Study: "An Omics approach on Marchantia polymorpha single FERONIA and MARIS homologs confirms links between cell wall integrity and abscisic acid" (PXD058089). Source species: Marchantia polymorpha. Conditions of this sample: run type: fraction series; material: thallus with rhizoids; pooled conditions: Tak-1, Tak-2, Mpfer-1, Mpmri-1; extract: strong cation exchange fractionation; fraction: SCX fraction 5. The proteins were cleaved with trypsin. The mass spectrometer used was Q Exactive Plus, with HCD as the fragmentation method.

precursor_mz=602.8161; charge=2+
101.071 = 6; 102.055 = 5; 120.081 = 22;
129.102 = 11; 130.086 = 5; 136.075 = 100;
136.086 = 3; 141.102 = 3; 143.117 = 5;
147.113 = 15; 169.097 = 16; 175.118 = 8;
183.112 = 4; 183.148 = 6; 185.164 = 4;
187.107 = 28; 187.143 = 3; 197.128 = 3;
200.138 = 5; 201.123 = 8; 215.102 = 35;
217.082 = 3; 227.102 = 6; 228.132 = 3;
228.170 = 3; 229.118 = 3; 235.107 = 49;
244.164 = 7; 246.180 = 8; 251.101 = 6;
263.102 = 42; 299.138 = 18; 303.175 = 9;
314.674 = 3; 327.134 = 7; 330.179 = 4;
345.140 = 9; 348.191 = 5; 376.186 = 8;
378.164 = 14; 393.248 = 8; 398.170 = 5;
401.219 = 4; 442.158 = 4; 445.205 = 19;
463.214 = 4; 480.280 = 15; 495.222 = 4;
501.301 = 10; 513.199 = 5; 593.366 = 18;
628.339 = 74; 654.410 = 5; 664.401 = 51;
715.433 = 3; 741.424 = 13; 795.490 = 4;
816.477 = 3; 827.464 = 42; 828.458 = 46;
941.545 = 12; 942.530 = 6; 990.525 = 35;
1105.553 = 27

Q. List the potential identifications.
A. VDYYALSFVK
Assignment confidence: 99%

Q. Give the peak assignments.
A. 120.081: immonium F, 129.102: y1-H2O, 130.086: y1-NH3, 136.075: immonium Y, 147.113: y1, 183.112: internal LS-H2O, 187.107: a2, 201.123: internal LS, 215.102: b2, 228.170: y2-H2O, 235.107: internal YA, 246.180: y2, 299.138: internal YY-CO, 327.134: internal YY, 348.191: internal YAL, 378.164: b3, 393.248: y3, 398.170: internal YYA, 442.158: internal DYY, 480.280: y4, 513.199: internal DYYA, 593.366: y5, 664.401: y6, 827.464: y7, 990.525: y8, 1105.553: y9

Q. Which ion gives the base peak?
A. The signal at m/z 136.075 is annotated immonium Y: the immonium ion of tyrosine.

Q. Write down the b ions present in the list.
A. b2 and b3.

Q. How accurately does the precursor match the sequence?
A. theoretical_mz=602.8161; error=+0.1 ppm.

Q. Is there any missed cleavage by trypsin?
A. Count: 0.